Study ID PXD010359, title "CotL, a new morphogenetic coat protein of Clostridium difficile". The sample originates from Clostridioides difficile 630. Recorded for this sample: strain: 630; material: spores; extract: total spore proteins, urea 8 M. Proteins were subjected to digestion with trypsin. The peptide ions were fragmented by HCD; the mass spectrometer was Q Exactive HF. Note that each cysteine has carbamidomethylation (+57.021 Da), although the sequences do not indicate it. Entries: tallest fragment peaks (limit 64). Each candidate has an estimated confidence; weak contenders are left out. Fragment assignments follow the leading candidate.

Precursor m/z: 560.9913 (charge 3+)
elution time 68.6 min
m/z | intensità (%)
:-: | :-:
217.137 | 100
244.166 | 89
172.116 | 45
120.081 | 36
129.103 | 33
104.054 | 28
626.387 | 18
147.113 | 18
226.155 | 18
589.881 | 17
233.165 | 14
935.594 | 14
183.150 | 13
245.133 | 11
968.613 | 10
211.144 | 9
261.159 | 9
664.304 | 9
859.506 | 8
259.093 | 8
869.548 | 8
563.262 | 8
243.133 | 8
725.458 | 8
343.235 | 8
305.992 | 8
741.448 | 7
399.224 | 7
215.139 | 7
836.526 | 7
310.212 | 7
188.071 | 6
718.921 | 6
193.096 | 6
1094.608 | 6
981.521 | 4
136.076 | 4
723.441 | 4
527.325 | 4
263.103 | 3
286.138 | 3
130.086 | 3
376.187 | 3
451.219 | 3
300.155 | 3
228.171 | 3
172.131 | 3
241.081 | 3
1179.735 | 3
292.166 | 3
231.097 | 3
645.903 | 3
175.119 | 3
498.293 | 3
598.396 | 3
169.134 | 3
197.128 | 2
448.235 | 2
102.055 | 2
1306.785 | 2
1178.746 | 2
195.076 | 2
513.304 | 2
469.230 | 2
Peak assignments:
147.113,y1 +K
244.166,y2 +P
343.235,y3 +V
741.448,y7
869.548,y8 +K
968.613,y9 +V
1178.746,y11 +PI
589.881,y11²⁺
718.921,y13²⁺ +EE
245.133,b2 +MI
129.103,y1-H2O
130.086,y1-NH3
226.155,y2-H2O
723.441,y7-H2O
217.137,a2
169.134,internal VP-CO
183.150,internal PI-CO
197.128,internal VP
211.144,internal PI
215.139,internal IE-CO
228.171,internal VK
231.097,internal EE-CO
241.081,internal EE-H2O
243.133,internal IE
259.093,internal EE
286.138,internal GDI
310.212,internal PIV
399.224,internal GDII
469.230,internal IEEP
102.055,immonium E
104.054,immonium M
ID: MIEEPIVKGDIIVPK (prob. 99%)
Modified residues: none
Elemental formula: C77H133N17O22S
Monoisotopic mass: 1679.9532 Da
From protein: Elongation factor 4 (lepA, Q182F4)
Residues: 402-416
Observed mass: 1679.952 Da
Order taken from the database: M1-I2, P5-I6, G9-I12